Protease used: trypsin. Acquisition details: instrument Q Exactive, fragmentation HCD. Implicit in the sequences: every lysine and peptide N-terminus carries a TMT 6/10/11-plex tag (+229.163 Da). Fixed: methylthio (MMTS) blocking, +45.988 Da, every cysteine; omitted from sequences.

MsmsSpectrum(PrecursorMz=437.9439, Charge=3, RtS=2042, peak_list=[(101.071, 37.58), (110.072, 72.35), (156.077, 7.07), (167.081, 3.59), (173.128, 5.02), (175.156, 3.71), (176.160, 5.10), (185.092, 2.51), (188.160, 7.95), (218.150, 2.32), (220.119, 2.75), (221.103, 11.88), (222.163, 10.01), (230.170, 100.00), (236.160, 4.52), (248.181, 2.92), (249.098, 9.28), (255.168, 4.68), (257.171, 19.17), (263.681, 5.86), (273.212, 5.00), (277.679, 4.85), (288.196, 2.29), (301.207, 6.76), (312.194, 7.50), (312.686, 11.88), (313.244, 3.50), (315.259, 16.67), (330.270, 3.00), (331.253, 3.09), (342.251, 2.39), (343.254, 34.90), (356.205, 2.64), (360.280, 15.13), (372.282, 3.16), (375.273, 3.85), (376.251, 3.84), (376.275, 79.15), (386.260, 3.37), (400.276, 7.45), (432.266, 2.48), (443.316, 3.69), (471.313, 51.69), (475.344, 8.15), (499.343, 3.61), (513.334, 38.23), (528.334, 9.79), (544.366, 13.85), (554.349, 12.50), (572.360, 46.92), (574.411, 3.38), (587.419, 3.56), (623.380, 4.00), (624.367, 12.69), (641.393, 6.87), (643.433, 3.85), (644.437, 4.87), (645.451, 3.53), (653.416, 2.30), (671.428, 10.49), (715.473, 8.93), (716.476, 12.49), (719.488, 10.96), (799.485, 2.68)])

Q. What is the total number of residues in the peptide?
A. 7 residues long.

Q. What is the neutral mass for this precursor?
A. 1310.810 Da, the result of (m/z minus 1.00728) times 3.

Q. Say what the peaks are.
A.
* 376.275 = y1 +K
* 513.334 = y2 +H
* 257.171 = y2++
* 641.393 = y3 +Q
* 343.254 = b1 +I
* 471.313 = b2 +Q
* 572.360 = b3 +T
* 671.428 = b4 +V
* 799.485 = b5 +Q
* 623.380 = y3-H2O
* 624.367 = y3-NH3
* 312.686 = y3-NH3++
* 554.349 = b3-H2O
* 653.416 = b4-H2O
* 315.259 = a1
* 443.316 = a2
* 544.366 = a3
* 643.433 = a4
* 432.266 = p-NH3+++
* 101.071 = Q immonium
* 110.072 = H immonium
* 230.170 = whole tag

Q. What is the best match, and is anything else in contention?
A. IQTVQHK
Confidence: 99%
Other candidates: nothing close